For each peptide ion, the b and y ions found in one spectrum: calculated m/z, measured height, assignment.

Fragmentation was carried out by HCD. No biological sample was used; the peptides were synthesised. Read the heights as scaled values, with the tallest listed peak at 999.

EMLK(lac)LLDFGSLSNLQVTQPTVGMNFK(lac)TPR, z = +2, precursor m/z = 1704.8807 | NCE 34
272.1717 214 y(2)
573.3355 86 y(4)
574.2905 217 b(4)
1022.5088 443 y(8)
1319.6776 999 y(11)
1319.6915 999 b(11)
1548.7839 426 y(13)
1647.8523 171 y(14)

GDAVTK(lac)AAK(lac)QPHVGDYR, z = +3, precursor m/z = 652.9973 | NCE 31
173.0557 96 b(2)
175.1190 57 y(1)
244.0928 759 b(3)
338.1823 999 y(2)
343.1612 115 b(4)
358.1847 1 b(7)++
373.6826 42 y(6)++
422.2090 84 y(7)++
444.2089 164 b(5)
453.2092 25 y(3)
486.2383 24 y(8)++
510.2307 281 y(4)
586.2964 89 y(9)++
609.2991 123 y(5)
621.8149 213 y(10)++
657.3335 383 y(11)++
715.3621 23 b(7)
746.3580 77 y(6)
757.3915 156 y(12)++
786.3992 23 b(8)
807.9153 285 y(13)++
810.4048 2 b(15)++
843.4108 729 y(7)
857.4496 14 y(14)++
892.9681 16 y(15)++
950.4816 1 y(16)++
971.4694 160 y(8)
986.5153 3 b(9)
1171.5854 85 y(9)
1242.6226 85 y(10)
1313.6597 127 y(11)
1513.7758 2 y(12)

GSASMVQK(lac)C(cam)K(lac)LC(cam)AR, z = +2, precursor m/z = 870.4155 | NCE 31
145.0608 91 b(2)
175.1190 999 y(1)
216.0979 110 b(3)
246.1561 663 y(2)
303.1299 789 b(4)
406.1867 24 y(3)
434.1704 592 b(5)
519.2708 62 y(4)
533.2388 412 b(6)
661.2974 37 b(7)
667.8258 62 b(11)++
861.4135 17 b(8)
879.4175 118 y(6)
1306.6606 85 y(9)